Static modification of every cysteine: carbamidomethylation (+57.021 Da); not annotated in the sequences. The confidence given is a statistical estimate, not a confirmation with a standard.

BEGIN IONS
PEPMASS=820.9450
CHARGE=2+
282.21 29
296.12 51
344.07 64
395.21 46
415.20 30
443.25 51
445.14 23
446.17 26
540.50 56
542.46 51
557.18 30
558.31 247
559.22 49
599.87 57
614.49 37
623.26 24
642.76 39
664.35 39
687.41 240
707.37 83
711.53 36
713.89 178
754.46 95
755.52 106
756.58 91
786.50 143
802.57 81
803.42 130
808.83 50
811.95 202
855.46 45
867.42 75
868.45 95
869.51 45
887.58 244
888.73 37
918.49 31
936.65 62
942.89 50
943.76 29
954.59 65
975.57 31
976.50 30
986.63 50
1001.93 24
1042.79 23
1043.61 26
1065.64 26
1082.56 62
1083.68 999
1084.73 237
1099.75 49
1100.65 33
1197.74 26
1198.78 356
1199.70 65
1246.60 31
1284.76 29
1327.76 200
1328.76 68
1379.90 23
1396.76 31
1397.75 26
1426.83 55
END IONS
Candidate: LTVEDPVTVEYITR(+6)
Confidence: high
Close rivals: none close
Modified residues: a heavy SILAC label on R14; Chemical formula: C67[13C]6H119N17O25; Theoretical neutral mass: 1639.8764 Da; Precursor mass error: -0.6 ppm; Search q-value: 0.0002; Residues the ladder does not order: L1-T2, E10-Y11, T13-R14
Peak labels:
- 282.21: y2
- 395.21: y3
- 687.41: y5
- 786.50: y6
- 887.58: y7
- 986.63: y8
- 1083.68: y9
- 1198.78: y10
- 599.87: y10++
- 1327.76: y11
- 1426.83: y12
- 713.89: y12++
- 443.25: b4
- 754.46: b7
- 855.46: b8
- 954.59: b9
- 1246.60: b11
- 755.52: y13-H2O++
- 936.65: b9-H2O
- 558.31: b5 or y4
- 811.95: p-H2O++
- 888.73: y7 13C
- 1084.73: y9 13C
- 1199.70: y10 13C
- 1328.76: y11 13C

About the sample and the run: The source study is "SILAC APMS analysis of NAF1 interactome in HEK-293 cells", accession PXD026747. The analysed material came from Homo sapiens. SILAC (light/medium/heavy) GFP-Trap IP, SDS-PAGE, ten gel slices, in-gel trypsin digestion, nanoLC on LTQ Orbitrap Elite, CID in ion trap. Sample conditions: strain: Flp-In T-REx 293; material: cells; time: 3 h induction. For digestion, trypsin was used. These spectra were measured on LTQ Orbitrap Elite. Fragment tolerance: 0.5 m/z.